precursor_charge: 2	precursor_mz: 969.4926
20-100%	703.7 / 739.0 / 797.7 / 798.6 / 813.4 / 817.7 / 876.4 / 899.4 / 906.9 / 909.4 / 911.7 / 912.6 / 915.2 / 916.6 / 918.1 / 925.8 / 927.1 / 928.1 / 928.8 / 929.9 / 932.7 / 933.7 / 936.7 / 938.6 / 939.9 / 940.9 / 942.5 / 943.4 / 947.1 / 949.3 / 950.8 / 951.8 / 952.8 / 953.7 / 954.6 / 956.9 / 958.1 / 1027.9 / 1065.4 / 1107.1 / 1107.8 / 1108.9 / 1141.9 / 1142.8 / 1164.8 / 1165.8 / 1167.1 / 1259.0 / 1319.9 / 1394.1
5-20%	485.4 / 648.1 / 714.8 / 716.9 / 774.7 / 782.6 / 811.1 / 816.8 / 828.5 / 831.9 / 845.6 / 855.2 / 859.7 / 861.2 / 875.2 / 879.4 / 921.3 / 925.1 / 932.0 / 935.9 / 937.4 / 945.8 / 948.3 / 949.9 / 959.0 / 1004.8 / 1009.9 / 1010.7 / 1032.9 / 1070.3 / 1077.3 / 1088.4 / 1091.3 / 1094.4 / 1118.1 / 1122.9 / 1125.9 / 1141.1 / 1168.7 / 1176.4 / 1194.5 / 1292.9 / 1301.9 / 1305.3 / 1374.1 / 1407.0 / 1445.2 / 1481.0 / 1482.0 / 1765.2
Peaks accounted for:
* 485.4 = y3
* 797.7 = y6
* 911.7 = y7
* 1107.8 = y9
* 1164.8 = y10
* 1292.9 = y11
* 1394.1 = y12
* 1481.0 = y13
* 774.7 = b8
* 928.8 = b10
* 1141.9 = b12
* 798.6 = y6 isotope
* 912.6 = y7 isotope
* 1108.9 = y9 isotope
* 1142.8 = b12 isotope
* 1165.8 = y10 isotope
Best match: AISSVSTQGPVNPSQYFR (99%)
Mods: none
Elemental formula: C85H132N24O28
Theoretical neutral mass: 1936.9643 Da
Observed mass: 1936.971 Da
Order taken from the database: A1-V5, P13-Q15, Y16-R18

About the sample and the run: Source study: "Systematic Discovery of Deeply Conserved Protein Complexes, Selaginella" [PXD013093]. Sample source (organism): Selaginella moellendorffii. Conditions of this sample: run type: fraction series; material: green tissue; extract: native protein extract, size exclusion chromatography; fraction: SEC fraction 04. The protease used was trypsin. Data were collected on Orbitrap Fusion Lumos. Fragment m/z values are accurate only to about 0.5.